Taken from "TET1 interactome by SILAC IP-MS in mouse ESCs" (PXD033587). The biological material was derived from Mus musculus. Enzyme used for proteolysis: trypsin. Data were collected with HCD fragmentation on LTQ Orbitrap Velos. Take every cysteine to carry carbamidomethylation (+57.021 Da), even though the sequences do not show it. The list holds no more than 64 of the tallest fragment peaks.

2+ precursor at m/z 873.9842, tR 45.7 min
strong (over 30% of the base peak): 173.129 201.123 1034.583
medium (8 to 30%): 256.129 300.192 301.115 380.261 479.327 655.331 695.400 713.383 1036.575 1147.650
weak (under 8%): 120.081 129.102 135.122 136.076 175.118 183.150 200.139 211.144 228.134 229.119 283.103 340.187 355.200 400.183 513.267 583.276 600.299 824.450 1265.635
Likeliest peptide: TVVEGNIPIESEVNLK[+6.0201]
Estimated probability: 99%
Other candidates: -
Calculated monoisotopic mass: 1745.9507 Da
Error: +1.8 ppm
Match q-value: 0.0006
From protein: Lymphocyte-specific helicase (Hells, Q60848)
Taxon: Mus musculus
Residues whose order the peaks leave open: T1-V2, E4-N6, P8-I9, S11-E12, N14-K16
Ions assigned:
y1-H2O	135.122
a2	173.129
int IP-CO	183.150
int NI-CO	200.139
b2	201.123
int IP	211.144
int NI	228.134
int VE	229.119
int EGN-H2O	283.103
b3	300.192
int EGN	301.115
int PIE	340.187
y3	380.261
int VEGN	400.183
y4	479.327
b6-NH3	583.276
b6	600.299
int PIESEV	655.331
y6	695.400
b7	713.383
y7	824.450
y9	1034.583